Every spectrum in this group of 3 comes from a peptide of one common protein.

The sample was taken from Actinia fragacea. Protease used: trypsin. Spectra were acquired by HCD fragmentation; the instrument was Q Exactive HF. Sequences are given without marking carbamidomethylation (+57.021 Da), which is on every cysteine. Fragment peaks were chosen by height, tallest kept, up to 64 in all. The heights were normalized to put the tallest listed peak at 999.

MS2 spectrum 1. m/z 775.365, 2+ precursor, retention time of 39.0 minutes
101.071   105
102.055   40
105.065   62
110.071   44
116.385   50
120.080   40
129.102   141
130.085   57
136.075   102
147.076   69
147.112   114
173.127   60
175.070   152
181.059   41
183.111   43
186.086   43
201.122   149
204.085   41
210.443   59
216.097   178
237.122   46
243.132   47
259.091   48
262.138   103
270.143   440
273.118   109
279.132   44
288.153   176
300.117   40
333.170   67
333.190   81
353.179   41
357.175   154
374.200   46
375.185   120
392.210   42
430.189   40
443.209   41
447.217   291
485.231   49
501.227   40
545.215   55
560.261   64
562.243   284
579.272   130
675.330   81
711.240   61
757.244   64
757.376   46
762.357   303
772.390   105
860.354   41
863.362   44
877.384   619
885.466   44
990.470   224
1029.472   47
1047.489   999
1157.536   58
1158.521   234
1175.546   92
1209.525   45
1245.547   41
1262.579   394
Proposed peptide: SSLSQGIDSIDNADK
Est. probability: 99%
Assignments: 101.071 (Q immonium), 129.102 (y1-18), 130.085 (y1-17), 147.076 (a2), 147.112 (y1), 173.127 (int SL-28), 175.070 (b2), 183.111 (int SL-18), 186.086 (int QG), 201.122 (int SL), 216.097 (int SQ), 262.138 (y2), 270.143 (b3-18), 273.118 (int SQG), 288.153 (b3), 357.175 (b4-18), 375.185 (b4), 430.189 (y4-17), 447.217 (y4), 485.231 (b5-18), 545.215 (y5-17), 560.261 (b6), 562.243 (y5), 579.272 (y11-18^2), 675.330 (y6), 762.357 (y7), 860.354 (y8-17), 877.384 (y8), 990.470 (y9), 1029.472 (y10-18), 1047.489 (y10), 1157.536 (y11-18), 1158.521 (y11-17), 1175.546 (y11), 1245.547 (y12-17), 1262.579 (y12)

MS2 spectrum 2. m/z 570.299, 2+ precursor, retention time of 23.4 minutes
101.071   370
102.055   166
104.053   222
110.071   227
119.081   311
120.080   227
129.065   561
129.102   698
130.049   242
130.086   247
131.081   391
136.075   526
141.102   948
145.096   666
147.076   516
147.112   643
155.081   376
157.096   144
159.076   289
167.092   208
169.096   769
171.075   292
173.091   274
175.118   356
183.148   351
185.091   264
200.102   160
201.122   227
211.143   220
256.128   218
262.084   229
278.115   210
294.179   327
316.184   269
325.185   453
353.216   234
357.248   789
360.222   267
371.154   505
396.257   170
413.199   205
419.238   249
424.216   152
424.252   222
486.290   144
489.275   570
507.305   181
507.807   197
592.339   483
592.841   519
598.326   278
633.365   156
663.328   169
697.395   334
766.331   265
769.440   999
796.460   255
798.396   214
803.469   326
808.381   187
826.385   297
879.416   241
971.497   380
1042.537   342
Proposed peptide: PASDPSVEPLK
Est. probability: 99%
Assignments: 102.055 (E immonium), 129.102 (y1-18), 130.086 (y1-17), 141.102 (a2), 147.112 (y1), 169.096 (b2), 256.128 (b3), 357.248 (y3), 371.154 (b4), 413.199 (int PSVE), 486.290 (y4), 769.440 (y7), 971.497 (y9), 1042.537 (y10)

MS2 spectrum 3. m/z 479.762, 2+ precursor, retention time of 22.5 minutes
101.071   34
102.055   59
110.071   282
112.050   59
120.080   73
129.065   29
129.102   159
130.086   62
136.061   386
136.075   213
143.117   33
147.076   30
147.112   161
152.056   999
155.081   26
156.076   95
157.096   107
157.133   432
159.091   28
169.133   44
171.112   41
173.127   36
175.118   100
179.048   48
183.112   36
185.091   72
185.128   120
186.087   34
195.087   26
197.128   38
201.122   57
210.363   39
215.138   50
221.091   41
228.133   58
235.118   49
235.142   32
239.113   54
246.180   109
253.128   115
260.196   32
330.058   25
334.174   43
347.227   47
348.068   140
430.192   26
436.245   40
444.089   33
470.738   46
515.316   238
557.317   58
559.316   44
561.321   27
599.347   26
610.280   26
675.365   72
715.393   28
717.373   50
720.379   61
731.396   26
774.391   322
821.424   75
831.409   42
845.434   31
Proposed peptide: ALGSDPASLK
Est. probability: 99%
Assignments: 129.102 (y1-18), 130.086 (y1-17), 147.112 (y1), 157.133 (a2), 185.128 (b2), 260.196 (y2), 347.227 (y3), 515.316 (y5), 717.373 (y7), 774.391 (y8)

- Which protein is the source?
  Talin-2-like (LOC116304195, A0A6P8IU60, Actinia tenebrosa).